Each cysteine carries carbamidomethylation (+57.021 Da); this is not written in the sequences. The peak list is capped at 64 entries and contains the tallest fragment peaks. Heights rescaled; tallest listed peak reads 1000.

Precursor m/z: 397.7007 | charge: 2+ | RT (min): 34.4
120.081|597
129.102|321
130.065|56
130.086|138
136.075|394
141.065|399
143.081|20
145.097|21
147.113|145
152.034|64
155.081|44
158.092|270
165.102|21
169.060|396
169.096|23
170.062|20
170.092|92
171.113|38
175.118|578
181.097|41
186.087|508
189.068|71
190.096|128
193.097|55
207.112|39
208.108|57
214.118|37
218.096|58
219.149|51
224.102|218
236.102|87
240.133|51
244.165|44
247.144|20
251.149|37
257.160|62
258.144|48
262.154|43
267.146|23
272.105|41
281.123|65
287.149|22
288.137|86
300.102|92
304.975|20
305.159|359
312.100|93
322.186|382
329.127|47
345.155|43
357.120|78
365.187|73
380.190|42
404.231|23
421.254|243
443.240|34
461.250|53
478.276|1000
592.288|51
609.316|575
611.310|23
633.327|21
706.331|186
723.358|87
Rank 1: ANMGVFR
Posterior probability: 0.99
Not ruled out: n/a
Monoisotopic mass: 793.3905 Da; Mass error: -4.6 ppm; Matched intensity: 63%; Backbone bonds with an ion: 6 of 6; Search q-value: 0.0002; Protein's organism: Mus musculus; Neutral mass: 793.387 Da
Ions assigned:
m/z 478.276: y4
m/z 120.081: imm F
m/z 175.118: y1
m/z 609.316: y5
m/z 186.087: b2
m/z 169.060: b2-NH3
m/z 322.186: y2
m/z 305.159: y5^2+
m/z 158.092: a2
m/z 421.254: y3
m/z 706.331: y6-NH3
m/z 300.102: b3-NH3
m/z 723.358: y6
m/z 288.137: int(MGV)
m/z 357.120: b4-NH3
m/z 189.068: int(MG)
m/z 461.250: y4-NH3
m/z 592.288: y5-NH3
m/z 219.149: int(VF-CO)
m/z 404.231: y3-NH3
m/z 170.062: b2-NH3 M+1
m/z 247.144: int(VF)

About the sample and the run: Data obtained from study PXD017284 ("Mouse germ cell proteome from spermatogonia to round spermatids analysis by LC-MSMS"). The sample was sourced from Mus musculus. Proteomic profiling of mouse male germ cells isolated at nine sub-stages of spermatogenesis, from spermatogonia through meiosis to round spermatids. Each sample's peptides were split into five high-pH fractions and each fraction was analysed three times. Conditions of this sample: material: male germ cells; fraction: fraction 4. Protein digestion was performed with trypsin. Acquisition: HCD on Q Exactive HF.